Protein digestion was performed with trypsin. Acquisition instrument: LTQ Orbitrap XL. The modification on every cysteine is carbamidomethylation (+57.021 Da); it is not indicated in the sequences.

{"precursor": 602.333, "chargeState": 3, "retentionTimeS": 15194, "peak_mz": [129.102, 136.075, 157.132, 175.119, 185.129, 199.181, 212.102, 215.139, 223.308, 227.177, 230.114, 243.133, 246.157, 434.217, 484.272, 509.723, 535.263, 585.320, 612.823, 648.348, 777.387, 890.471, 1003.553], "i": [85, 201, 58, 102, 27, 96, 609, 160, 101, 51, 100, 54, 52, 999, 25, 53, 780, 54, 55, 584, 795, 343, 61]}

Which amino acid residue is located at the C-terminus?
Arginine, symbol R.

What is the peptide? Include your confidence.
* ASALASTVTLLELTGMAR (prob. 0.99)

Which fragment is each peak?
- 175.119: y1
- 246.157: y2
- 434.217: y4
- 535.263: y5
- 648.348: y6
- 777.387: y7
- 890.471: y8
- 1003.553: y9
- 230.114: b3
- 212.102: b3-H2O
- 157.132: internal AL-CO
- 185.129: internal AL
- 199.181: internal LL-CO
- 215.139: internal TL
- 227.177: internal LL
- 243.133: internal LE

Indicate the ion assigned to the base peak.
The signal at m/z 434.217 corresponds to y4, namely the last 4 residues (GMAR), charge 1+.

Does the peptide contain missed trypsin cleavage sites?
No missed sites.

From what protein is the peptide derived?
Arginine ABC transporter permease protein ArtM (PP_0280, Q88R54), residues 166 to 183.